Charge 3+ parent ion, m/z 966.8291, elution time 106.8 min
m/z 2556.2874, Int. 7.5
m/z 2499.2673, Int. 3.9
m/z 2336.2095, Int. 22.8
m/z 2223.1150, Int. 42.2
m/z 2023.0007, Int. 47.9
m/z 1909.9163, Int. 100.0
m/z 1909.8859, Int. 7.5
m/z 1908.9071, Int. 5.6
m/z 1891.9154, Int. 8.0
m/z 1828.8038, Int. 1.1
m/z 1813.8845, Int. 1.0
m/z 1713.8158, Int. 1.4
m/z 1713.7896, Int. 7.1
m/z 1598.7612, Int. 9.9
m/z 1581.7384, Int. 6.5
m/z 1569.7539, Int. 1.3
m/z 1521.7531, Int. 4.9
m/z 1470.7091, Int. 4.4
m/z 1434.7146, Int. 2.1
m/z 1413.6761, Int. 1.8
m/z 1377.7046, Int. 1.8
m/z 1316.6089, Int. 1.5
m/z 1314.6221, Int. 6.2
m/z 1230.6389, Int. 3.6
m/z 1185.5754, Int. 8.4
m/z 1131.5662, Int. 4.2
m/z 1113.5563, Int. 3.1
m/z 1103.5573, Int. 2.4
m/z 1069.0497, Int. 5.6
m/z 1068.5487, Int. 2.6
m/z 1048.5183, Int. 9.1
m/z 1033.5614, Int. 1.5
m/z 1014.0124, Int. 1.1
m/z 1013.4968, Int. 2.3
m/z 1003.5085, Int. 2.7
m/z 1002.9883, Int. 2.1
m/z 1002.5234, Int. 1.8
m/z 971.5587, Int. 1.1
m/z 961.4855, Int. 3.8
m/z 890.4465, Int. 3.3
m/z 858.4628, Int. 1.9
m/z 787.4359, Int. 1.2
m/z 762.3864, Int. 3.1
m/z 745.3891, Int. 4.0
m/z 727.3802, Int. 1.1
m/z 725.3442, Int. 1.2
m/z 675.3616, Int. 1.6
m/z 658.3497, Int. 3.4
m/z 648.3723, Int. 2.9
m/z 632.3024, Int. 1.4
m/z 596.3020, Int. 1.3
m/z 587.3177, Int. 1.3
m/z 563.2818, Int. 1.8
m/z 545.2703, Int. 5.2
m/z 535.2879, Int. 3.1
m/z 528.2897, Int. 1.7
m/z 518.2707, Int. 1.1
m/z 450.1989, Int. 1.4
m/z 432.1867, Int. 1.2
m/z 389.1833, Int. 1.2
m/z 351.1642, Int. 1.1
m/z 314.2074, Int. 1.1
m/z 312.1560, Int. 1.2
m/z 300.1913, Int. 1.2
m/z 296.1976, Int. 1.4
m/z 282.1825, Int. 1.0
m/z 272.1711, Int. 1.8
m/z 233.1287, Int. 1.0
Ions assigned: y19 (1909.9163) | y20 (2023.0007) | y22 (2223.1150) | y23 (2336.2095) | y16 (1598.7612) | y11 (1048.5183) | y12 (1185.5754) | y19-H2O (1891.9154) | y25 (2556.2874) | y17 (1713.7896) | y16-NH3 (1581.7384) | y13 (1314.6221) | b22^2 (1069.0497) | b6-H2O (545.2703) | y15 (1470.7091) | b8-H2O (745.3891) | y24 (2499.2673) | y10 (961.4855) | b7-H2O (658.3497) | y9 (890.4465) | a6 (535.2879) | y7 (762.3864) | y21^2 (1068.5487) | b23-H2O^2 (1103.5573) | y20-H2O^2 (1002.9883) | y2 (272.1711) | y14 (1413.6761) | b6 (563.2818) | y5 (528.2897) | y6 (675.3616) | internal-LSI-H2O (296.1976) | internal-PVDQGV (596.3020) | internal-PVD (312.1560) | b10-H2O (971.5587) | internal-LSI (314.2074)
Putative IDs: {"LAGTGYLSILPVDQGVEHSAGASFAANPR": "very high, 99%"}
PTMs: none
Precursor error: -0.6 ppm
Bonds covered: 20 of 28
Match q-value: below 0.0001
Precursor neutral mass: 2897.465 Da
Stretches of unproven order: L1-T4, P11-V12, G21-A22, A25-N27, P28-R29

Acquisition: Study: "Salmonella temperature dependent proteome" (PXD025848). The biological material was derived from Salmonella enterica subsp. enterica serovar Typhimurium str. 14028S. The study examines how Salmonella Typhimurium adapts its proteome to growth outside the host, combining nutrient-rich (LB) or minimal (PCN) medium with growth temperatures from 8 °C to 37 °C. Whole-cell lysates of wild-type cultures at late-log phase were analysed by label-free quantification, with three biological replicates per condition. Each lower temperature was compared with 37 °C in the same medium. Late-log cells lysed in 9.3 M urea; DTT reduction, iodoacetamide alkylation, LysC/trypsin digestion; nano-LC on PepMap C18 (50 cm, 180 min gradient) with Q Exactive Plus, data-dependent MS/MS, label-free quantification. The sample: strain: 14028s (NCTC 12023); genotype: wild type; material: whole cell lysate; treatment: growth temperature 20 °C; medium: LB medium. For digestion, trypsin was used.